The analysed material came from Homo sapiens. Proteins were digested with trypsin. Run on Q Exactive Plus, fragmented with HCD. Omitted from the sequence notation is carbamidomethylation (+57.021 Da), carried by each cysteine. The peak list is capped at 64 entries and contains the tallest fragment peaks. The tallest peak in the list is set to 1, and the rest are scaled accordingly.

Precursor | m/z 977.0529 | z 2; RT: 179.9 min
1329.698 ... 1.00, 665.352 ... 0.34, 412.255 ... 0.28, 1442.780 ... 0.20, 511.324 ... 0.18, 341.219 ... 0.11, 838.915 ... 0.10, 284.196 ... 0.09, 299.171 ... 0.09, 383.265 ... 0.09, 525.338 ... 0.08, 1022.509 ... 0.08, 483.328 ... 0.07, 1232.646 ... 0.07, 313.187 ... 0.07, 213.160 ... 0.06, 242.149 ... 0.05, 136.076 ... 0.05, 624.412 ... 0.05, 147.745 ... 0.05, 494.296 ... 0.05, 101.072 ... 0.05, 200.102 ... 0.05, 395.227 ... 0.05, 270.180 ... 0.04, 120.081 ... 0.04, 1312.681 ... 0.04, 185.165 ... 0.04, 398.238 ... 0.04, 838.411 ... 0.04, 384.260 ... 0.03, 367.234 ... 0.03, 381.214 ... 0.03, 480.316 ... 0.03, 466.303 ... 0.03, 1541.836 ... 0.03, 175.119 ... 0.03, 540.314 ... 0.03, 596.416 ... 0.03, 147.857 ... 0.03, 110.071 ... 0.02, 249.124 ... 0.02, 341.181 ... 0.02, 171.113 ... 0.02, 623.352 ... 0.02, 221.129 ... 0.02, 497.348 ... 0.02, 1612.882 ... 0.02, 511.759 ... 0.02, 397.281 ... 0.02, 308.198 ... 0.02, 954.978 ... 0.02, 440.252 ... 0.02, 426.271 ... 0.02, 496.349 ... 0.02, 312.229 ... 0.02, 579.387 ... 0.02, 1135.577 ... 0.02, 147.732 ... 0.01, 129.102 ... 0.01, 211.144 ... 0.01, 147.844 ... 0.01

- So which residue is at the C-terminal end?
  R = arginine.

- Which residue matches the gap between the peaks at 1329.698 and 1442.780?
  For a gap of 113.082, the match is leucine or isoleucine (L/I), with residue mass 113.084.

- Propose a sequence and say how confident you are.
  VLQAVLPPLPQVVCTYR
Estimated confidence: high

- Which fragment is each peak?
  imm. Q = 101.072 | imm. Y = 136.076 | internal AV = 171.113 | y1 = 175.119 | a2 = 185.165 | internal QA = 200.102 | internal LP = 211.144 | b2 = 213.160 | internal LQ = 242.149 | internal AVL = 284.196 | internal QAV = 299.171 | internal LPP = 308.198 | internal LQA = 313.187 | b3 = 341.219 | a4 = 384.260 | b4-NH3 = 395.227 | b4 = 412.255 | a5 = 483.328 | b5-NH3 = 494.296 | b5 = 511.324 | y8++ = 511.759 | a6 = 596.416 | b6 = 624.412 | y11++ = 665.352 | y8 = 1022.509 | y10 = 1232.646 | y11-NH3 = 1312.681 | y11 = 1329.698 | y12 = 1442.780 | y14 = 1612.882

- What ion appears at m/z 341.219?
  The peak at m/z 341.219 is assigned to b3, which represents the first 3 residues (VLQ), charge 1+.

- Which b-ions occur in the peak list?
  b2, b3, b4, b5 and b6.